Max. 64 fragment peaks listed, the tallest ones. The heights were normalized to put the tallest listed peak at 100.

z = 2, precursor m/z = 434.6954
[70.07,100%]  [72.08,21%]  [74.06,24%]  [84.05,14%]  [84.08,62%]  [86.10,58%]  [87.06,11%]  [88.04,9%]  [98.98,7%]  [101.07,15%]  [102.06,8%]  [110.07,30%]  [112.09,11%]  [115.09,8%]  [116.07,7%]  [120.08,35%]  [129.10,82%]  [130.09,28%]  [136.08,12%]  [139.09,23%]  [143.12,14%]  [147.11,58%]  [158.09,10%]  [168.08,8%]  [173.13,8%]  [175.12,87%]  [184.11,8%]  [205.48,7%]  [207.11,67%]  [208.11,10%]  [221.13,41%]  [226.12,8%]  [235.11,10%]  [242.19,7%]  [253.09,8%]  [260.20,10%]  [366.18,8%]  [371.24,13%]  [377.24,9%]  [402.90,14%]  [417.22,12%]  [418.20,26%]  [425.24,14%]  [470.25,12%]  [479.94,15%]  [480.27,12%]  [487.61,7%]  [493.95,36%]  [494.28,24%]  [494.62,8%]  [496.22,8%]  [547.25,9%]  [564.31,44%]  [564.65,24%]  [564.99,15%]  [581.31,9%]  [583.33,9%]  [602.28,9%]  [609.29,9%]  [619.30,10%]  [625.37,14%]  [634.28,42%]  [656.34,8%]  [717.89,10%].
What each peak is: y1 +R at 175.12; y4 +GGE at 418.20; y5 +E at 547.25; y6 +S at 634.28; b2 +SF at 235.11; y1-NH3 at 158.09; a2 at 207.11; imm. E-H2O at 84.05; imm. E at 102.06; imm. R-NH3 at 112.09; imm. F at 120.08
Sequence: SFSEGGER
Confidence: fairly confident, 95%
Mods: none | Share of listed intensity explained: 24% | Protein: mRNA decay activator protein ZFP36L1 (ZFP36L1, Q07352) | Position in protein: 90-97 | Taxon: Homo sapiens | Observed mass: 867.376 Da | Stretches of unproven order: S1-F2, G5-E7

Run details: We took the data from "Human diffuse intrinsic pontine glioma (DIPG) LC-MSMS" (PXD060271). This one is from Homo sapiens. Protease used: trypsin. Recorded with HCD fragmentation (instrument: Q Exactive HF).